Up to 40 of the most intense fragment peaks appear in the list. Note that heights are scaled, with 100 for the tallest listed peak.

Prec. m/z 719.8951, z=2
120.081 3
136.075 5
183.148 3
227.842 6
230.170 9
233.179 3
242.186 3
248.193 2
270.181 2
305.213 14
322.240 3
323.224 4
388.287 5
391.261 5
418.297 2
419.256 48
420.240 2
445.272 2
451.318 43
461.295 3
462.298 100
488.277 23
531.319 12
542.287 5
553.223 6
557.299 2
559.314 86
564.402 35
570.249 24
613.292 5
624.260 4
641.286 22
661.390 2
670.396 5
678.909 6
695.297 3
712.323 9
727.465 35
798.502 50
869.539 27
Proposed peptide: (tmtpro)-NC(triox)AAYLK(tmtpro) [good, 90%]
PTMs: a TMTpro tag on the N-terminus, trioxidation on C2 and a TMTpro tag on K7
Elemental formula: C50[13C]14H105N11[15N]4O19S
Intensity explained: 54%
Observed mass: 1437.776 Da
Stretches of unproven order: none
Annotated peaks:
451.318  y1 +K(tmtpro)
564.402  y2 +L
727.465  y3 +Y
798.502  y4 +A
869.539  y5 +A
419.256  b1 +(tmtpro)-N
570.249  b2 +C(triox)
641.286  b3 +A
712.323  b4 +A
553.223  b2-NH3
624.260  b3-NH3
695.297  b4-NH3
391.261  a1
613.292  a3
136.075  imm. Y
305.213  whole tag

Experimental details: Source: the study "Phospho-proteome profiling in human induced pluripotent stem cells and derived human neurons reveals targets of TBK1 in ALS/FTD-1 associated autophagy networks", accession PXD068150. Sample from Homo sapiens. Sample details: method: TMTpro 18-plex, Orbitrap HCD MS2. The peptides result from digestion with trypsin. Method used for fragmentation: HCD.